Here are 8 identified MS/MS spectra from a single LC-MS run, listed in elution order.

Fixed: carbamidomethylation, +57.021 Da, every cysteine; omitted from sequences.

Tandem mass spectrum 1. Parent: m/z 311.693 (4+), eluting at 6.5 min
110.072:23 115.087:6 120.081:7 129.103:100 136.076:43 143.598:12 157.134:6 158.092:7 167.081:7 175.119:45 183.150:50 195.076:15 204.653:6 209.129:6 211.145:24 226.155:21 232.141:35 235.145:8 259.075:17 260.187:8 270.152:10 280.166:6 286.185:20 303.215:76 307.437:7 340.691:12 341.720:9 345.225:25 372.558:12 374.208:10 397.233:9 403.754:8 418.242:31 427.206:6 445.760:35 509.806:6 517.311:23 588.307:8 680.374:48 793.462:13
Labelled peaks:
| m/z | ion |
|---|---|
| 175.119 | y1+ +R |
| 303.215 | y2+ +K |
| 418.242 | y3+ +D |
| 517.311 | y4+ +V |
| 680.374 | y5+ +Y |
| 340.691 | y5++ |
| 793.462 | y6+ +I |
| 397.233 | y6++ |
| 445.760 | y7++ +P |
| 509.806 | y8++ +K |
| 372.558 | y9+++ +P |
| 226.155 | b2+ +KP |
| 158.092 | y1-NH3+ |
| 286.185 | y2-NH3+ |
| 143.598 | y2-NH3++ |
| 209.129 | b2-NH3+ |
| 307.437 | parent-NH3++++ |
| 183.150 | internal PI-CO |
| 211.145 | internal PI |
| 374.208 | internal PIY |
| 588.307 | internal PIYVD |
| 136.076 | Imm-Y |
Top candidate: KPKPIYVDKR - very high, 99%
Neutral mass: 1242.743 Da
Order not shown by the fragments: none

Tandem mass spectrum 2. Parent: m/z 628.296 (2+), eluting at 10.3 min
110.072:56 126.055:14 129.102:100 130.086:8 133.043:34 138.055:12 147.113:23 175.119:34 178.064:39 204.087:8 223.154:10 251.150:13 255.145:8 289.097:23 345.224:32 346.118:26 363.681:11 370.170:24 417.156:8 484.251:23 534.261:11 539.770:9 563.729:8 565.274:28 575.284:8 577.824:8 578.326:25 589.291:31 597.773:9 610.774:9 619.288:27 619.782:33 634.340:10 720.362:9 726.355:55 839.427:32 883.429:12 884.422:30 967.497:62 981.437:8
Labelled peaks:
| m/z | ion |
|---|---|
| 175.119 | y1+ +R |
| 345.224 | y3+ +VA |
| 589.291 | y5+ +ED |
| 726.355 | y6+ +H |
| 363.681 | y6++ |
| 967.497 | y9+ +GAL |
| 484.251 | y9++ |
| 289.097 | b2+ +CQ |
| 346.118 | b3+ +G |
| 417.156 | b4+ +A |
| 539.770 | y10-NH3++ |
| 133.043 | a1+ |
| 619.288 | parent-H2O++ |
| 619.782 | parent-NH3++ |
| 223.154 | internal LH-CO |
| 251.150 | internal LH |
| 110.072 | Imm-H |
Top candidate: CQGALHEDVAR - very high, 99%
Neutral mass: 1254.577 Da
Order not shown by the fragments: C1-Q2, E7-D8, V9-A10

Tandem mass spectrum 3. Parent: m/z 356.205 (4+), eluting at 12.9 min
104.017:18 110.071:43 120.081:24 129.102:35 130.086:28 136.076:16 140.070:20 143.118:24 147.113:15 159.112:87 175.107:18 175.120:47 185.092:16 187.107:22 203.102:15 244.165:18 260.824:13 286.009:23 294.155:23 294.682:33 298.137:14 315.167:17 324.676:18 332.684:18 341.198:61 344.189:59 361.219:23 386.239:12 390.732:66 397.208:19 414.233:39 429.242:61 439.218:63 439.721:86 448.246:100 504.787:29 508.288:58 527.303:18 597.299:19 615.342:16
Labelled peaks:
| m/z | ion |
|---|---|
| 175.120 | y1+ +R |
| 341.198 | y5++ |
| 390.732 | y6++ +V |
| 260.824 | y6+++ |
| 448.246 | y7++ +D |
| 504.787 | y8++ +I |
| 315.167 | b3+ +KGE |
| 414.233 | b4+ +V |
| 527.303 | y4-NH3+ |
| 332.684 | y5-NH3++ |
| 298.137 | b3-NH3+ |
| 397.208 | b4-NH3+ |
| 615.342 | b11-H2O++ |
| 386.239 | a4+ |
| 110.071 | Imm-H |
Top candidate: KGEVIDVHNRVR - very high, 99%
Neutral mass: 1420.791 Da
Order not shown by the fragments: K1-E3, H8-V11

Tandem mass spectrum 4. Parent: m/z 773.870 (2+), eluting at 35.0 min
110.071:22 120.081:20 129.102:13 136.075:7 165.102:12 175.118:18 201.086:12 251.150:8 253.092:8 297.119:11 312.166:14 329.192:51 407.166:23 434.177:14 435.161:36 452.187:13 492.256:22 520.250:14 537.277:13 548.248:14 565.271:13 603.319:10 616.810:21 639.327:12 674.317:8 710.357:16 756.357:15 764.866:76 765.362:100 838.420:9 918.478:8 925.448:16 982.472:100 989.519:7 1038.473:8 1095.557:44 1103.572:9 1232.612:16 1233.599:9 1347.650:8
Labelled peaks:
| m/z | ion |
|---|---|
| 175.118 | y1+ +R |
| 329.192 | y3+ +PG |
| 492.256 | y4+ +Y |
| 639.327 | y5+ +F |
| 710.357 | y6+ +A |
| 838.420 | y7+ +Q |
| 925.448 | y8+ +S |
| 982.472 | y9+ +G |
| 1095.557 | y10+ +L |
| 1232.612 | y11+ +H |
| 616.810 | y11++ |
| 1347.650 | y12+ +D |
| 674.317 | y12++ |
| 452.187 | b4+ |
| 565.271 | b5+ +L |
| 312.166 | y3-NH3+ |
| 297.119 | b3-H2O+ |
| 434.177 | b4-H2O+ |
| 435.161 | b4-NH3+ |
| 548.248 | b5-NH3+ |
| 537.277 | a5+ |
| 764.866 | parent-H2O++ |
| 765.362 | parent-NH3++ |
| 251.150 | internal HL |
| 253.092 | internal DH |
| 110.071 | Imm-H |
| 120.081 | Imm-F |
| 136.075 | Imm-Y |
Top candidate: QADHLGSQAFYPGR - high, 90%
Neutral mass: 1545.725 Da
Order not shown by the fragments: Q1-A2, P12-G13

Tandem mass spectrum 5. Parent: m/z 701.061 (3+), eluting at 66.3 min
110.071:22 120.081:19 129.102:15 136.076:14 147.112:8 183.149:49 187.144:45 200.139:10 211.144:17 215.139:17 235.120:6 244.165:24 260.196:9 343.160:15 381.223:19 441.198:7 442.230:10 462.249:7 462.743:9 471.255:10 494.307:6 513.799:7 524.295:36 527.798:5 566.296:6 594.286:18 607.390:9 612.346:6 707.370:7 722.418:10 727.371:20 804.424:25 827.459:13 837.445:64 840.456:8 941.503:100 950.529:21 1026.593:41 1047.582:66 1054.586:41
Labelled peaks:
| m/z | ion |
|---|---|
| 147.112 | y1+ +K |
| 244.165 | y2+ +P |
| 381.223 | y3+ +H |
| 494.307 | y4+ +I |
| 607.390 | y5+ +I |
| 722.418 | y6+ +D |
| 837.445 | y7+ +N(deam) |
| 950.529 | y8+ +I |
| 1047.582 | y9+ +P |
| 524.295 | y9++ |
| 215.139 | b2+ +TL |
| 827.459 | b7+ |
| 941.503 | b8+ +N |
| 471.255 | b8++ |
| 1054.586 | b9+ +I |
| 527.798 | b9++ |
| 129.102 | y1-H2O+ |
| 462.249 | b8-H2O++ |
| 462.743 | b8-NH3++ |
| 187.144 | a2+ |
| 1026.593 | a9+ |
| 183.149 | internal IP-CO |
| 211.144 | internal IP |
| 235.120 | internal HP |
| 441.198 | internal PIN(deam)D |
| 110.071 | Imm-H |
Top candidate: TLDDRLLNIPIN(deam)DIIHPK - very high, 99%
Neutral mass: 2100.161 Da
Order not shown by the fragments: T1-L2, D3-L7

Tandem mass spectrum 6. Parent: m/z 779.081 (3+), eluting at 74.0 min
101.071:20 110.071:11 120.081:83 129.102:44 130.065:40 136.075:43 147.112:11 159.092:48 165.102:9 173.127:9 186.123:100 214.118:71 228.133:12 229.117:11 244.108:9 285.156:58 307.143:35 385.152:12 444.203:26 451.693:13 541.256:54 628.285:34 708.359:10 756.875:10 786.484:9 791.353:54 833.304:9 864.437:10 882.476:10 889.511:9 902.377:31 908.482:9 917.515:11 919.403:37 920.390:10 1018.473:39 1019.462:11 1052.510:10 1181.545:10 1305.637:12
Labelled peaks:
| m/z | ion |
|---|---|
| 147.112 | y1+ +K |
| 307.143 | y2+ +C |
| 444.203 | y3+ +H |
| 541.256 | y4+ +P |
| 628.285 | y5+ +S |
| 791.353 | y6+ +Y |
| 919.403 | y7+ +Q |
| 1018.473 | y8+ +V |
| 1305.637 | y11+ +SSI |
| 214.118 | b2+ +NV |
| 285.156 | b3+ +A |
| 786.484 | b7+ |
| 917.515 | b8+ +M |
| 129.102 | y1-H2O+ |
| 902.377 | y7-NH3+ |
| 451.693 | y7-NH3++ |
| 186.123 | a2+ |
| 228.133 | internal VQ |
| 101.071 | Imm-Q |
| 110.071 | Imm-H |
| 120.081 | Imm-F |
| 136.075 | Imm-Y |
Top candidate: NVAIFKLMISSIVQYSPHCK - very high, 99%
Neutral mass: 2334.221 Da
Order not shown by the fragments: N1-V2, I4-L7, S10-I12

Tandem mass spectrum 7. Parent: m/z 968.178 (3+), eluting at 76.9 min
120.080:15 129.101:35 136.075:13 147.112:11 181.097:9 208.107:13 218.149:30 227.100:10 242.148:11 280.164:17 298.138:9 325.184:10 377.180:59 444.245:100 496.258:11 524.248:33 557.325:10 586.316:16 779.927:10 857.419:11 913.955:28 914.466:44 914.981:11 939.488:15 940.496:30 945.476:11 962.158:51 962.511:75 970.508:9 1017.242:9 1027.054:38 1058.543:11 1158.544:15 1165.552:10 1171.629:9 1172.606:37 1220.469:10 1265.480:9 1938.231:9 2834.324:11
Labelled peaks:
| m/z | ion |
|---|---|
| 147.112 | y1+ +K |
| 218.149 | y2+ +A |
| 444.245 | y4+ +PE |
| 557.325 | y5+ +L |
| 1158.544 | y10+ |
| 857.419 | y15++ |
| 913.955 | y16++ +L |
| 970.508 | y17++ +L |
| 1027.054 | y18++ +L |
| 1172.606 | y20++ +YQ |
| 325.184 | b3+ +QPV |
| 129.101 | y1-H2O+ |
| 208.107 | b2-H2O+ |
| 945.476 | b8-H2O+ |
| 1058.543 | b9-H2O+ |
| 1171.629 | b10-H2O+ |
| 914.981 | b16-NH3++ |
| 962.158 | parent-H2O+++ |
| 962.511 | parent-NH3+++ |
| 227.100 | internal PE |
| 242.148 | internal QL |
| 298.138 | internal PEA |
| 120.080 | Imm-F |
| 136.075 | Imm-Y |
Top candidate: QPVSFYQLLLQEVAKTQENELPEAK - high, 90%
Neutral mass: 2901.512 Da
Order not shown by the fragments: Q1-V3, S4-F5, Y6-Q7, Q11-K15, T16-E20, P22-E23

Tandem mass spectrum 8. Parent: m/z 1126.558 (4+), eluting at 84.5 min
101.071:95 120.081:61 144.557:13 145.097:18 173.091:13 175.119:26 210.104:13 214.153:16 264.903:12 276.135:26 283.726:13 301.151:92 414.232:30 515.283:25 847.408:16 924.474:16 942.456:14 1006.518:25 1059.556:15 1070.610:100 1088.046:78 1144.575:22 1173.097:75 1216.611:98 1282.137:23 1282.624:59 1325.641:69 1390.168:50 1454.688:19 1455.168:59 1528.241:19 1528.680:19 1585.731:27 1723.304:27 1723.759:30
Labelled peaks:
| m/z | ion |
|---|---|
| 175.119 | y1+ +R |
| 1070.610 | y9+ |
| 1006.518 | y16++ |
| 1088.046 | y17++ +Y |
| 1144.575 | y18++ +I |
| 1173.097 | y19++ +G |
| 1216.611 | y20++ +S |
| 1282.137 | y21++ +M |
| 1325.641 | y22++ +S |
| 1390.168 | y23++ +E |
| 1454.688 | y24++ +E |
| 1528.241 | y25++ +F |
| 173.091 | b2+ +TA |
| 301.151 | b3+ +Q |
| 414.232 | b4+ +I |
| 515.283 | b5+ +T |
| 847.408 | b9+ |
| 1059.556 | b11+ +LV |
| 145.097 | a2+ |
| 101.071 | Imm-Q |
| 120.081 | Imm-F |
Top candidate: TAQITSTGSLVFQNFEESMSGIYTCFLEYKPTVEEIVKR - high, 90%
Neutral mass: 4502.203 Da
Order not shown by the fragments: T1-A2, S6-S9, L10-V11, F12-N14, T24-K30, P31-K38

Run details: Source organism: Homo sapiens. Sample details: material: ejaculated spermatozoa. Digestion: trypsin. Fragmented by HCD.